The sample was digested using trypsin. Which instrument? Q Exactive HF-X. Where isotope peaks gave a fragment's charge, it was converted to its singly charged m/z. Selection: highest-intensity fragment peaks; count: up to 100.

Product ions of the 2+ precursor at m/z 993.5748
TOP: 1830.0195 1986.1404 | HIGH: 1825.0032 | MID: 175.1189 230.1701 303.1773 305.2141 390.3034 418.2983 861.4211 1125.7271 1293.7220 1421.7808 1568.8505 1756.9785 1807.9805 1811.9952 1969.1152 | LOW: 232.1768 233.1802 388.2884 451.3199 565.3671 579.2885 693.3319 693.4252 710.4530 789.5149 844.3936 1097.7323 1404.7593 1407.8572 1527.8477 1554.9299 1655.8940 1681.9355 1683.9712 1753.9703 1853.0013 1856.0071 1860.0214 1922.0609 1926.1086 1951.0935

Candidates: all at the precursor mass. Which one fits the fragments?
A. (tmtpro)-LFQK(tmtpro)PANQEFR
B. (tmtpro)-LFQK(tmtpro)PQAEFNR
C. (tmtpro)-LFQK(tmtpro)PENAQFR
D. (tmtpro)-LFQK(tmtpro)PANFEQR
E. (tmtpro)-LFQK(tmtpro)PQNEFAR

Choose D, (tmtpro)-LFQK(tmtpro)PANFEQR. The b and y ion matches total 13 for A, 10 for B, 10 for C, 15 for D and 10 for E.

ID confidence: 99%
Peaks accounted for: y1 at 175.1189; y2 at 303.1773; y4 at 579.2885; y5 at 693.3319; y7 at 861.4211; y8 at 1293.7220; y9 at 1421.7808; y10 at 1568.8505; b1 at 418.2983; b2 at 565.3671; b3 at 693.4252; b4 at 1125.7271; b7 at 1407.8572; b8 at 1554.9299; b9 at 1683.9712; y7-NH3 at 844.3936; y9-NH3 at 1404.7593; a1 at 390.3034; a4 at 1097.7323; p at 1986.1404; cleaved tag at 305.2141